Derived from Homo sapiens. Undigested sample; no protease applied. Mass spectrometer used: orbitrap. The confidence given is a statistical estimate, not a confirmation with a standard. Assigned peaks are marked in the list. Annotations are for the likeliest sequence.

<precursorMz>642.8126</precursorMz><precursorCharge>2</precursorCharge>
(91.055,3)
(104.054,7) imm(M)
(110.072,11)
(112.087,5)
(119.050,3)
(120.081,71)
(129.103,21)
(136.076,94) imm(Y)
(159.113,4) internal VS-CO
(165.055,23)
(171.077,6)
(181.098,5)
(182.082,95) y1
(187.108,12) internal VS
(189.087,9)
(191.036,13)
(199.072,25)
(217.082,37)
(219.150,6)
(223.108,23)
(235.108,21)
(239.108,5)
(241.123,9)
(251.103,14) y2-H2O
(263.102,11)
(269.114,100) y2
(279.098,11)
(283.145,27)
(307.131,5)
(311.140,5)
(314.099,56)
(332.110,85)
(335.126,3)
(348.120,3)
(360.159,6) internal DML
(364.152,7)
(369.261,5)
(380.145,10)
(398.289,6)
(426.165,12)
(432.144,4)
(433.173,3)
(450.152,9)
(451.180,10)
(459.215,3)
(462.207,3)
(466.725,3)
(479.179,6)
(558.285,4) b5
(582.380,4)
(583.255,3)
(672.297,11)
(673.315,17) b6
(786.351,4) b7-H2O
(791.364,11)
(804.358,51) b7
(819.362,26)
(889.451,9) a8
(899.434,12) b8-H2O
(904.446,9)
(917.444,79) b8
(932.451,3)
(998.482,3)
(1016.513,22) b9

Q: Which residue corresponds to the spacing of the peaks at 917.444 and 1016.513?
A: They sit 99.069 apart, and that matches valine (V) (residue mass 99.068).

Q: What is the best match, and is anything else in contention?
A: KTQAEDMLVSY
Confidence in the match: firm

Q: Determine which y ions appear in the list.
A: y1 and y2.

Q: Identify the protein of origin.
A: Xin actin-binding repeat-containing protein 2 (XIRP2, A4UGR9), residues 2841 to 2851.